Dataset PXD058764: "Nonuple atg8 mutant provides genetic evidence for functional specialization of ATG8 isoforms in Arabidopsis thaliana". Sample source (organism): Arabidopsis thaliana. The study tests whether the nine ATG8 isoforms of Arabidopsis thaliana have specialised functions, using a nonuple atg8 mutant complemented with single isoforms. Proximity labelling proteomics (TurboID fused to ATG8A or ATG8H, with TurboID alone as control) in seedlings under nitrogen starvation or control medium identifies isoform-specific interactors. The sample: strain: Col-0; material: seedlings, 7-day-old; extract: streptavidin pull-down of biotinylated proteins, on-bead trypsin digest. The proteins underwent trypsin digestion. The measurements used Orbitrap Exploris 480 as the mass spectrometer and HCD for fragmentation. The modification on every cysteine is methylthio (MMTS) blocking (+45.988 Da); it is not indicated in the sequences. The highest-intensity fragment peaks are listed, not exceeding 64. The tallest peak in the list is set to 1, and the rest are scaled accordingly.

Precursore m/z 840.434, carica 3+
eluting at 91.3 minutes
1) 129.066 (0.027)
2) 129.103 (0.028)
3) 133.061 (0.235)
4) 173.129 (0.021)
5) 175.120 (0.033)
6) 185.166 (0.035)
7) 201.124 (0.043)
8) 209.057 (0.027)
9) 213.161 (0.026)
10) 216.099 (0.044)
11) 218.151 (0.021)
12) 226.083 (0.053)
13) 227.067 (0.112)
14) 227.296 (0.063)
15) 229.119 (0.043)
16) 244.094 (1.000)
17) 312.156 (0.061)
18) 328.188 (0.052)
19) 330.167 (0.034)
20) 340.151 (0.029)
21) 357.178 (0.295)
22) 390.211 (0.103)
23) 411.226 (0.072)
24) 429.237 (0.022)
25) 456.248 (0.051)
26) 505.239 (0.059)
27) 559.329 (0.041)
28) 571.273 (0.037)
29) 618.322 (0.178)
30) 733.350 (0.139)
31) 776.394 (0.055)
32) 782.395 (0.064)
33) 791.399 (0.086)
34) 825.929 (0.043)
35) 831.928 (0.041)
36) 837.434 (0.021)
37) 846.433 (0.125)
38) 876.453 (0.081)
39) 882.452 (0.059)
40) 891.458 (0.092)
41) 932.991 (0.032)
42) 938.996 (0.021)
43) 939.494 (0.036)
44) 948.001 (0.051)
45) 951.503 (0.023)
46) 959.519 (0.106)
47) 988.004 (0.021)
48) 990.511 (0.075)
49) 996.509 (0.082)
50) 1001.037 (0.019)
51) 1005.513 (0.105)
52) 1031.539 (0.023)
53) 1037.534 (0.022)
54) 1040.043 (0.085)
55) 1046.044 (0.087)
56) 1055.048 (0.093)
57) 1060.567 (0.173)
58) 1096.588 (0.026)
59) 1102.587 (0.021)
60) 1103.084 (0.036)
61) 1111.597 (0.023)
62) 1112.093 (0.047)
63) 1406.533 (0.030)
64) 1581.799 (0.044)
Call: DQIVDLTVGNNK[Hex]TLLDIDNTR
How sure: probable
Other candidates: nothing close
Modified residues: a hexose on K12; Share of listed intensity explained: 59%; Cleavages seen: 12 of 20; Protein's organism: Homo sapiens; Measured neutral mass: 2518.280 Da
Assignments:
173.129 → internal TV-CO
175.120 → y1
185.166 → internal IV-CO
201.124 → internal TV
213.161 → internal IV
216.099 → a2
226.083 → b2-H2O
227.067 → b2-NH3
229.119 → internal DL
244.094 → b2
312.156 → internal DLT-H2O
328.188 → internal IVD
330.167 → internal DLT
340.151 → b3-NH3
357.178 → b3
390.211 → y3
429.237 → internal VDLT
456.248 → b4
505.239 → y4
571.273 → b5
618.322 → y5
733.350 → y6
837.434 → b14(2+)
846.433 → y7
959.519 → y8
1037.534 → b10-H2O
1060.567 → y9